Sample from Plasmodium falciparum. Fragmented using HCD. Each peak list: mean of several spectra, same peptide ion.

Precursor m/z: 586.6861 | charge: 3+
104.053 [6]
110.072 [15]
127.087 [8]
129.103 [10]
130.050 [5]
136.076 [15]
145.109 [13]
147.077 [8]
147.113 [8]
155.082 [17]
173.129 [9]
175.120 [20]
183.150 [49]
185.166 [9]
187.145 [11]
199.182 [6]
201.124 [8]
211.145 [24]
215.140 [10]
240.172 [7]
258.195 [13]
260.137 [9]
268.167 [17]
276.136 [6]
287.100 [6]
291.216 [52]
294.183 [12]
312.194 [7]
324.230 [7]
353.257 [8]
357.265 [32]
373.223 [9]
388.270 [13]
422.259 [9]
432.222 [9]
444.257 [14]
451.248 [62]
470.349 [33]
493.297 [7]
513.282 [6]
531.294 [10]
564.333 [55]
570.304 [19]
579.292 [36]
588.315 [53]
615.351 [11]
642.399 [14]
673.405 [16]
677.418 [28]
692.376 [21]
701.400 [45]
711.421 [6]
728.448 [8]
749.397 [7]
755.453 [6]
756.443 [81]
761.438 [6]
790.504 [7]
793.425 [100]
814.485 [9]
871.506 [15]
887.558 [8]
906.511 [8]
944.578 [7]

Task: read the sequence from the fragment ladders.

Precursor (3+) at m/z 586.6861: neutral mass 1757.036 Da.

Beginning at water plus a proton (19.018), read the y ions from the C-terminus:
y1 291.216: +272.198 = K(+144.10)
y? 451.248: +160.032 = tentatively C + G, order unknown
y? 564.333: +113.085 = L/I
y? 677.418: +113.085 = L/I
y? 790.504: +113.086 = L/I
y? 887.558: +97.054 = P
y? 944.578: +57.020 = G
How far from the last y ion to MH+? 813.47 = a gap of unknown composition

b ions: N-terminus first, starting mass one proton (1.007):
b1 260.137: +259.130 = D with the terminal +144.10
b2 373.223: +113.086 = L/I
b3 444.257: +71.034 = A
b4 531.294: +87.037 = S
b5 588.315: +57.021 = G
b6 701.400: +113.085 = L/I
b7 814.485: +113.085 = L/I
b8 871.506: +57.021 = G

From these steps alone: [iTRAQ4plex]-DLASGLLGPLLL<gap 160.032>K[iTRAQ4plex]. Leu and Ile weigh the same, so both are written L.

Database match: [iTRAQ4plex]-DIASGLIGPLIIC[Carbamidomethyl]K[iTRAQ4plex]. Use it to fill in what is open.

C[Carbamidomethyl] accounts for the 160.032 gap (calc. 160.031).
Total: 1757.036 Da calculated, 1757.036 Da from the precursor.

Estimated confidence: 0.99
Annotated peaks:
- cleaved tag, 145.109
- b1, 260.137
- int. IGP, 268.167
- y1, 291.216
- int. PLI, 324.230
- b2, 373.223
- b3, 444.257
- y2, 451.248
- b4-H2O, 513.282
- b4, 531.294
- y3, 564.333
- b5-H2O, 570.304
- b5, 588.315
- a6, 673.405
- y4, 677.418
- b6, 701.400
- y5, 790.504
- b7, 814.485
- b8, 871.506
- y6, 887.558
- y7, 944.578